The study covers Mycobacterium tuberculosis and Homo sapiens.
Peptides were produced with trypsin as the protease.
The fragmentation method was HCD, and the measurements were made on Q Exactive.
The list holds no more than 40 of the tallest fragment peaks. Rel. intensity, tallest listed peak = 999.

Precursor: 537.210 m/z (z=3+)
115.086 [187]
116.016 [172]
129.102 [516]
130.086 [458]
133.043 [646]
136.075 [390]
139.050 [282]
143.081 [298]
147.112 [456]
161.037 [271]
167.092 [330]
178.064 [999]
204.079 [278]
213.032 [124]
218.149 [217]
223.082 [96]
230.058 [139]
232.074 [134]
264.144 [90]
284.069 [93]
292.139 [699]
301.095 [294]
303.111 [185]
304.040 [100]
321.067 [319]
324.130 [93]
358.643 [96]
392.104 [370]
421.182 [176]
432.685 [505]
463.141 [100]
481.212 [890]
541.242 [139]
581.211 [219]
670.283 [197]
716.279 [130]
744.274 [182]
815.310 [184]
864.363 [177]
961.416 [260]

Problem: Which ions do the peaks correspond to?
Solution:
- internal AA-28, 115.086
- y1-18, 129.102
- y1-17, 130.086
- a1, 133.043
- immonium Y, 136.075
- internal AA, 143.081
- y1, 147.112
- internal C[+57.0215]A-28, 204.079
- y2, 218.149
- internal C[+57.0215]A, 232.074
- internal PH[+57.0215]-28, 264.144
- internal PH[+57.0215], 292.139
- internal C[+57.0215]AA, 303.111
- b2, 321.067
- internal H[+57.0215]E, 324.130
- b3, 392.104
- internal PH[+57.0215]E, 421.182
- y6^2+, 432.685
- b4, 463.141
- y7^2+, 481.212
- y4, 541.242
- internal PH[+57.0215]EC[+57.0215], 581.211
- y5, 670.283
- internal PH[+57.0215]EC[+57.0215]Y, 744.274
- internal PH[+57.0215]EC[+57.0215]YA, 815.310
- y6, 864.363
- y7, 961.416

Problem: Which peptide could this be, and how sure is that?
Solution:
* C[+57.0215]C[+57.0215]AAADPH[+57.0215]EC[+57.0215]YAK	0.90

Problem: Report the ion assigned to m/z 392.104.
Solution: m/z 392.104 is b3: the first 3 residues (CCA), charge 1+.

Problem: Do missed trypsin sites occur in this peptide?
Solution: Count: 0.

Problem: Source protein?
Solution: Albumin (ALB, P02768, Homo sapiens), residues 384 to 396.